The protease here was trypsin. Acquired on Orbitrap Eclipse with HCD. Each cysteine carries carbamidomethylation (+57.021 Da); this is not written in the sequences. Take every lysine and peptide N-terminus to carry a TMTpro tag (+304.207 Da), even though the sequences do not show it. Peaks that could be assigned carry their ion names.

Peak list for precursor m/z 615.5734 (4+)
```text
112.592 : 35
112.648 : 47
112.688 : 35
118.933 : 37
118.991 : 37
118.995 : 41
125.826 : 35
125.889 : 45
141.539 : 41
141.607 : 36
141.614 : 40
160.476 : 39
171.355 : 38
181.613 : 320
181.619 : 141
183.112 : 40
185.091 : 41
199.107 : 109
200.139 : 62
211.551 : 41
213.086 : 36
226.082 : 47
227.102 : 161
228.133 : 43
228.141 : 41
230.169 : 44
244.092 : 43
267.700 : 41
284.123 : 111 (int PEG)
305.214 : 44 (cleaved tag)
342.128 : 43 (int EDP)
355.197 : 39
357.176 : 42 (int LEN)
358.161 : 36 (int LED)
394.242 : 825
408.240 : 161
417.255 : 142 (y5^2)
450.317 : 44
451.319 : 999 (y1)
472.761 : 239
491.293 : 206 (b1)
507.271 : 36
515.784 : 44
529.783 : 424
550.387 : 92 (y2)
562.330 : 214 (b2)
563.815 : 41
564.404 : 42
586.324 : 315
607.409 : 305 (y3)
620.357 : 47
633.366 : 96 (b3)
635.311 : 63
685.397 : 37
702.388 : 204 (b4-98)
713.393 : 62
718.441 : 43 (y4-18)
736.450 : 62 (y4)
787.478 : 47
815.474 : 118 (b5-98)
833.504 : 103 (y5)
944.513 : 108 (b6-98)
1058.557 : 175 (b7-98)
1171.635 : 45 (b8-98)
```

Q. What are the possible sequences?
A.
#1 WAAS(+79.97)LENLLEDPEGVK	99%